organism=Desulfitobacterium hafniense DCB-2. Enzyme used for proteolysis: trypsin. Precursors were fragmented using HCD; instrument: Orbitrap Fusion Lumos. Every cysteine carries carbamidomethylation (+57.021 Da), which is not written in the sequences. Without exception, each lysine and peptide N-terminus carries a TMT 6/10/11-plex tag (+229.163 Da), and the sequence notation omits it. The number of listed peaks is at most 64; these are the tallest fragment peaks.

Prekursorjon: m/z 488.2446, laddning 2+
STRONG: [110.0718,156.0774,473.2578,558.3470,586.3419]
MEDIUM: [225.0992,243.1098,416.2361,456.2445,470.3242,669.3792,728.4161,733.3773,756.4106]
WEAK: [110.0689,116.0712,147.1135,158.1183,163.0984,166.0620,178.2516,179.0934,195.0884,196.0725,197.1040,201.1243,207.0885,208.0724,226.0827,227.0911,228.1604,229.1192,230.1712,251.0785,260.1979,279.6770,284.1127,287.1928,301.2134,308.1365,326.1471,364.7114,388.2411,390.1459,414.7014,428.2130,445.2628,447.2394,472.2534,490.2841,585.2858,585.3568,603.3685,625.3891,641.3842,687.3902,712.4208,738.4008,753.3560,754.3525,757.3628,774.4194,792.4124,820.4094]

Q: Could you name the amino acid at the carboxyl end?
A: Histidine, written H.

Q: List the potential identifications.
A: GEGIM(+15.99)SH
P(correct): 99%

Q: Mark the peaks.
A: 156.08 is y1 +H | 243.11 is y2 +S | 390.15 is y3 +M(+15.99) | 287.19 is b1 +G | 416.24 is b2 +E | 473.26 is b3 +G | 586.34 is b4 +I | 733.38 is b5 +M(+15.99) | 820.41 is b6 +S | 225.10 is y2-H2O | 326.15 is y3-CH4SO | 669.38 is b5-CH4SO | 756.41 is b6-CH4SO | 388.24 is a2 | 445.26 is a3 | 558.35 is a4 | 792.41 is a6 | 456.24 is precursor-CH4SO++ | 110.07 is imm H | 230.17 is whole tag

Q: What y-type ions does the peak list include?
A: y1, y2 and y3.

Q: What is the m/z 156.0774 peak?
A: m/z 156.0774: y1, the last residue (H), charge 1+.

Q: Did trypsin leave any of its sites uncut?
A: The peptide contains none.

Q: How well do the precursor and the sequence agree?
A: Compared with the calculated m/z (488.2420), the error amounts to +5.4 ppm.